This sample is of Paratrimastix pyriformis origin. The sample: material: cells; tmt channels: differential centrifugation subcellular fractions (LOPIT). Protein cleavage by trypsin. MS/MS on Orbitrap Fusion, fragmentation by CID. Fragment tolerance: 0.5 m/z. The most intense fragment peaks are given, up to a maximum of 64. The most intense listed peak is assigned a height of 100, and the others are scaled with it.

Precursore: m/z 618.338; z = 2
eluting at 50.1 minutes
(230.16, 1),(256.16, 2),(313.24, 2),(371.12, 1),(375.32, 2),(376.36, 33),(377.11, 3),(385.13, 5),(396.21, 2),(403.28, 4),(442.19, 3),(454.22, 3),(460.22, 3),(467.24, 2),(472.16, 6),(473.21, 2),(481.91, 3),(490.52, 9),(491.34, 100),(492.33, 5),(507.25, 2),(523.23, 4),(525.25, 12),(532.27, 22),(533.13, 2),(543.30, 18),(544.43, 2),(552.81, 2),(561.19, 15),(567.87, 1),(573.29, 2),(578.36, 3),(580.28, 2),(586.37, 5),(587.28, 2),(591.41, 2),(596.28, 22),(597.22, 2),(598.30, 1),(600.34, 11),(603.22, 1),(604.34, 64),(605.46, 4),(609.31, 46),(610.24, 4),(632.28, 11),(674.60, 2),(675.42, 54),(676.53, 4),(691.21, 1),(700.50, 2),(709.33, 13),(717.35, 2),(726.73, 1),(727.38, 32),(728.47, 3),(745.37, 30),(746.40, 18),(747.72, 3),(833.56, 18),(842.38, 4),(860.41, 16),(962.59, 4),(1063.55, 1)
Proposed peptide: TATESAALDK[TMT6plex]
Match confidence: very high, 99%
Modified residues: a TMT 6/10/11-plex tag on K10 | Formula: C49[13C]4H91N12[15N]O20 | Protein: Actin 2 (PAPYR_5869, A0ABQ8UGT6) | Protein positions: 316-325 | Protein's organism: Paratrimastix pyriformis | Residues whose order the peaks leave open: T1-A2, S5-A6
Peak labels:
| m/z | ion |
|---|---|
| 256.16 | b3-H2O+ |
| 376.36 | y1+ |
| 385.13 | b4-H2O+ |
| 403.28 | b4+ |
| 472.16 | b5-H2O+ |
| 481.91 | y7++ |
| 491.34 | y2+ |
| 492.33 | y2+ M+1 |
| 532.27 | y8++ |
| 543.30 | b6-H2O+ |
| 544.43 | b6-H2O+ M+1 |
| 561.19 | b6+ |
| 586.37 | y3-H2O+ |
| 604.34 | y3+ |
| 605.46 | y3+ M+1 |
| 609.31 | prec-H2O++ |
| 632.28 | b7+ |
| 675.42 | y4+ |
| 676.53 | y4+ M+1 |
| 717.35 | a8+ |
| 727.38 | b8-H2O+ |
| 745.37 | b8+ |
| 833.56 | y6+ |
| 842.38 | b9-H2O+ |
| 860.41 | b9+ |
| 962.59 | y7+ |